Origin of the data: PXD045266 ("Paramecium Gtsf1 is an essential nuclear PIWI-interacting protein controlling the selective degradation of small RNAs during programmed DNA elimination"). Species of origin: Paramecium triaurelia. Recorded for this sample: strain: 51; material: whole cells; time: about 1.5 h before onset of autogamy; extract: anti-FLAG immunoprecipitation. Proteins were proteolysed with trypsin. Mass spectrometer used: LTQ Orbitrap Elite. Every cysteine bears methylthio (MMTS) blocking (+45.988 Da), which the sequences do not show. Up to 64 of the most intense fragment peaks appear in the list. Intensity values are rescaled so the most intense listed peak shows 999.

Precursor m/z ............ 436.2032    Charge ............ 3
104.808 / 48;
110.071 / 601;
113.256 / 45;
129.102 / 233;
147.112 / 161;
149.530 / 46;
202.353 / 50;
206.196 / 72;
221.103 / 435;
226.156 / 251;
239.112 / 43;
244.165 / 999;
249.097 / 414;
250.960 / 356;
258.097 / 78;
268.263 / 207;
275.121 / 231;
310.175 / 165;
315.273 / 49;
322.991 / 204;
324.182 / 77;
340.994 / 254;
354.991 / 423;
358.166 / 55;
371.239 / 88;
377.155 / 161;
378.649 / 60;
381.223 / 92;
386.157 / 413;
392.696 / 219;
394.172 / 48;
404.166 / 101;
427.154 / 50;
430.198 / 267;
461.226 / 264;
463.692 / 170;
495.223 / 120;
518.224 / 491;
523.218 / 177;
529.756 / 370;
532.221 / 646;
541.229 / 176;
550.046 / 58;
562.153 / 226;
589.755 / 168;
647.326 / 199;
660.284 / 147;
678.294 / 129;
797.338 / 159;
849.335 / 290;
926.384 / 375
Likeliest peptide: [-17.0265]-QHHHHHEHPK
Estimated probability: 0.99
Other candidates: none found
Modifications: cyclisation to pyroglutamate on the N-terminus
Backbone bonds with an ion: 8 of 9
From protein: RAP domain-containing protein (POCTA_138.1.T0120374, A0A8S1SNH2)
Measured neutral mass: 1305.588 Da
Residues whose order the peaks leave open: Q1-H2
Fragment matches:
104.808 / 48 "?";
110.071 / 601 "immonium H";
113.256 / 45 "?";
129.102 / 233 "y1-H2O";
147.112 / 161 "y1";
149.530 / 46 "?";
202.353 / 50 "?";
206.196 / 72 "?";
221.103 / 435 "a2";
226.156 / 251 "y2-H2O";
239.112 / 43 "?";
244.165 / 999 "y2";
249.097 / 414 "b2";
250.960 / 356 "?";
258.097 / 78 "?";
268.263 / 207 "?";
275.121 / 231 "?";
310.175 / 165 "?";
315.273 / 49 "?";
322.991 / 204 "?";
324.182 / 77 "?";
340.994 / 254 "?";
354.991 / 423 "?";
358.166 / 55 "a3";
371.239 / 88 "?";
377.155 / 161 "?";
378.649 / 60 "?";
381.223 / 92 "y3";
386.157 / 413 "b3";
392.696 / 219 "y6(2+)";
394.172 / 48 "?";
404.166 / 101 "internal HHE";
427.154 / 50 "?";
430.198 / 267 "precursor-H2O(3+)";
461.226 / 264 "y7(2+)";
463.692 / 170 "b7(2+)";
495.223 / 120 "a4";
518.224 / 491 "?";
523.218 / 177 "b4";
529.756 / 370 "y8(2+)";
532.221 / 646 "b8(2+)";
541.229 / 176 "internal HHHE";
550.046 / 58 "?";
562.153 / 226 "?";
589.755 / 168 "?";
647.326 / 199 "y5";
660.284 / 147 "b5";
678.294 / 129 "?";
797.338 / 159 "b6";
849.335 / 290 "?";
926.384 / 375 "b7"